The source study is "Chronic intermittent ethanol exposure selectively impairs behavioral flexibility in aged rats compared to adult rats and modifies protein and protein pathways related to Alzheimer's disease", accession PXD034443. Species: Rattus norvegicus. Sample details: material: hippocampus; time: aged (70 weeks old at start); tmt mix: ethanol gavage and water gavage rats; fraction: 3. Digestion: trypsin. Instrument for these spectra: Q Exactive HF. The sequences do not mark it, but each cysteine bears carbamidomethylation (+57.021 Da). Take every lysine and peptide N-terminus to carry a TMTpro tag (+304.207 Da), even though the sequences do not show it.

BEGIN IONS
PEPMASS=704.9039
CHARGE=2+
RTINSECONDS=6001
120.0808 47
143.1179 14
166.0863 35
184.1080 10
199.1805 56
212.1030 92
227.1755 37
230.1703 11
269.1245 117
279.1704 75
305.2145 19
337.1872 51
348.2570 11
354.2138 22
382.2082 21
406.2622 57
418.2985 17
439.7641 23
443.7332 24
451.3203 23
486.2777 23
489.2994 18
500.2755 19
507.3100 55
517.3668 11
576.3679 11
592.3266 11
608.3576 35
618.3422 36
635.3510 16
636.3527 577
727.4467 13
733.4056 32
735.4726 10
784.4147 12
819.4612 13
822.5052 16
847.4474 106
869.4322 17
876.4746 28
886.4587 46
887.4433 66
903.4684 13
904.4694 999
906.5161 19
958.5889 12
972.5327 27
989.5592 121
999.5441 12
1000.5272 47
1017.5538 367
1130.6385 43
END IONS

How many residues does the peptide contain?
10 residues long.

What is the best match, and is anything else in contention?
TTEPNGLILF
Confidence: 0.95
Other candidates: TTEPNGLLLF (prob. 0.05)
The I/L forms fit the peaks equally well.

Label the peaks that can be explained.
[(166.09, "y1 +F"), (279.17, "y2 +L"), (406.26, "b1 +T"), (507.31, "b2 +T"), (636.35, "b3 +E"), (733.41, "b4 +P"), (847.45, "b5 +N"), (904.47, "b6 +G"), (1017.55, "b7 +L"), (1130.64, "b8 +I"), (489.30, "b2-H2O"), (618.34, "b3-H2O"), (886.46, "b6-H2O"), (887.44, "b6-NH3"), (999.54, "b7-H2O"), (1000.53, "b7-NH3"), (608.36, "a3"), (876.47, "a6"), (989.56, "a7"), (184.11, "internal PN-CO"), (199.18, "internal LI-CO"), (212.10, "internal PN"), (227.18, "internal LI"), (269.12, "internal PNG"), (382.21, "internal PNGL"), (120.08, "Imm-F"), (305.21, "whole tag")]

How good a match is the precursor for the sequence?
-0.1 ppm, based on a calculated m/z of 704.9040.

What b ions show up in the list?
b1, b2, b3, b4, b5, b6, b7 and b8.

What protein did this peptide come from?
Neurexin-1 (Nrxn1, Q63372), residues 533 to 542; the same sequence is also encoded elsewhere (other genes: 5).

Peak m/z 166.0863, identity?
That peak, m/z 166.0863, is y1: the last residue (F), charge 1+.